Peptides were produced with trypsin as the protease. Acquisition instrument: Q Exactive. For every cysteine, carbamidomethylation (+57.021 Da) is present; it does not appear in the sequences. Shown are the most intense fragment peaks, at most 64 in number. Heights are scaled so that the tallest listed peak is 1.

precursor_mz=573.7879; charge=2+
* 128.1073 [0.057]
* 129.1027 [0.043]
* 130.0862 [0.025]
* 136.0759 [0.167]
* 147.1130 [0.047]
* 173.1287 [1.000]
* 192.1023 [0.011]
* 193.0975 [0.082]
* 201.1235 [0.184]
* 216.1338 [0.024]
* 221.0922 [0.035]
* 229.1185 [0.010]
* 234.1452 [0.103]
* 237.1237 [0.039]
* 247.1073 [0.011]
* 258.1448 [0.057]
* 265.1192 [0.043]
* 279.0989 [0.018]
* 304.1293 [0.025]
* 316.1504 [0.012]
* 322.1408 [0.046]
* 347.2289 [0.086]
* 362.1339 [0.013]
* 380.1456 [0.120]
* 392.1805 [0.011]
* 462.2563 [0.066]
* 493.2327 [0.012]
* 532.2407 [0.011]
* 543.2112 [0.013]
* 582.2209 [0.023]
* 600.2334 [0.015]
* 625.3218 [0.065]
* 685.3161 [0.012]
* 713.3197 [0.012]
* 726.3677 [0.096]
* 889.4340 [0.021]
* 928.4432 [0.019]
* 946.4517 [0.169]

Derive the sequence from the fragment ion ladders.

Precursor m/z 573.7879, charge 2+, neutral mass 1145.561 Da.

y series (read from the C-terminus; start 19.018, water plus a proton):
y1 147.1130: +128.0952 = K
y2 234.1452: +87.0322 = S
y3 347.2289: +113.0837 = L/I
y4 462.2563: +115.0274 = D
y5 625.3218: +163.0655 = Y
y6 726.3677: +101.0459 = T
y7 889.4340: +163.0663 = Y
y8 946.4517: +57.0177 = G
Last y ion to whole peptide (MH+): 200.12 = a gap consistent with L/I + S, or T + V

In the b series, reading runs from the N-terminus and begins at a proton (1.007):
b2 201.1235: +200.1162 = a gap consistent with L/I + S, or T + V
b3 258.1448: +57.0213 = G
b 685.3161: +427.1713 = a gap, left open

That gives <200.1162>GYTYDLSK; these steps do not settle the rest. Any L could be I.

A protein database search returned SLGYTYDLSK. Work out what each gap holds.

SL accounts for the 200.1162 gap (calc. 200.116).
Total: 1145.560 Da calculated, 1145.561 Da from the precursor.

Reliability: 99%
Marked peaks: 173.1287: a2+, 201.1235: b2+, 946.4517: y8+, 136.0759: Imm-Y, 380.1456: TYD internal, 234.1452: y2+, 726.3677: y6+, 347.2289: y3+, 193.0975: GY-CO internal, 462.2563: y4+, 625.3218: y5+, 258.1448: b3+, 147.1130: y1+, 322.1408: GYT internal, 265.1192: YT internal, 129.1027: y1-H2O+, 237.1237: YT-CO internal, 221.0922: GY internal, 304.1293: GYT-H2O internal, 130.0862: y1-NH3+, 216.1338: y2-H2O+, 889.4340: y7+, 928.4432: y8-H2O+, 279.0989: YD internal, 543.2112: YTYD internal, 362.1339: TYD-H2O internal, 316.1504: DLS internal, 685.3161: b6+, 493.2327: TYDL internal, 247.1073: YT-H2O internal, 392.1805: YDL internal, 229.1185: DL internal